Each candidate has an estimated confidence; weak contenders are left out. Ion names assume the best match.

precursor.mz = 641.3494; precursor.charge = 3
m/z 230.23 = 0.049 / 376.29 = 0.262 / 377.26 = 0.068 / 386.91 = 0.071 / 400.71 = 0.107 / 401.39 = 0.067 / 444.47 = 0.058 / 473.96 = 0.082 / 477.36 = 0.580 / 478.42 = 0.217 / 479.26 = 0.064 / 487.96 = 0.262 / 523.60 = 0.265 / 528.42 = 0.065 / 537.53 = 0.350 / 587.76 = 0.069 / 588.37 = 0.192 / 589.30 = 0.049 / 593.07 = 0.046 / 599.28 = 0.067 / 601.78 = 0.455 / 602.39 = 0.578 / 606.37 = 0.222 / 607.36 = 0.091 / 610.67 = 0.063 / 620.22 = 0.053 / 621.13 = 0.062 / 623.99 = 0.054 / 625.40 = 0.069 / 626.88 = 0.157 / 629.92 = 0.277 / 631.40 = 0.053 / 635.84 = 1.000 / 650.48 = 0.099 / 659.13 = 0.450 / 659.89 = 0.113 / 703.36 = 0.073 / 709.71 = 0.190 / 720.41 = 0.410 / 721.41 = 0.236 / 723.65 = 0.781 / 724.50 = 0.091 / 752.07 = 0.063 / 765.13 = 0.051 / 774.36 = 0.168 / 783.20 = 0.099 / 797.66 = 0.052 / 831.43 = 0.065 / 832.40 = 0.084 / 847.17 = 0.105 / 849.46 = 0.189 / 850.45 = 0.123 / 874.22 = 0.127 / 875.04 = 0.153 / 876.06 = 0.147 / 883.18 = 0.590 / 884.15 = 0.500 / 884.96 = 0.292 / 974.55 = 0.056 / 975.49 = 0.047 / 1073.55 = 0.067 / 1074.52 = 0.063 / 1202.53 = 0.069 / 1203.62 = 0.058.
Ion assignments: 376.29 (y1+), 377.26 (y1+ isotope), 400.71 (b5++), 444.47 (b6++), 477.36 (y2+), 478.42 (y2+ isotope), 487.96 (b7++), 528.42 (b8-H2O++), 537.53 (b8++), 588.37 (y3-H2O+), 601.78 (b9++), 606.37 (y3+), 607.36 (y3+ isotope), 659.13 (b10++), 703.36 (y4-NH3+), 720.41 (y4+), 721.41 (y4+ isotope), 723.65 (b11++), 774.36 (b12++), 797.66 (y12++), 831.43 (y5-H2O+), 832.40 (y5-NH3+), 849.46 (y5+), 850.45 (y5+ isotope), 974.55 (b7+), 1073.55 (b8+), 1202.53 (b9+), 1203.62 (b9+ isotope)
Interpretation: [TMT6plex]-VREGESSVENETK[TMT6plex] 0.99
Modifications: a TMT 6/10/11-plex tag on the N-terminus and a TMT 6/10/11-plex tag on K13
Monoisotopic mass: 1921.0158 Da
Mass error: +5.5 ppm
Bond coverage: 9 of 12
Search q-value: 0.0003
Protein match: Caveolae-associated protein 2 (Cavin2, Q63918)
Location: 302-314
Organism: Mus musculus
Observed mass: 1921.026 Da
Stretches of unproven order: R2-E5

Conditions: Sample: Mus musculus. Digestion enzyme: trypsin. For these measurements the instrument was LTQ Orbitrap Velos and fragmentation was done by CID. Fragment m/z values are accurate only to about 0.5.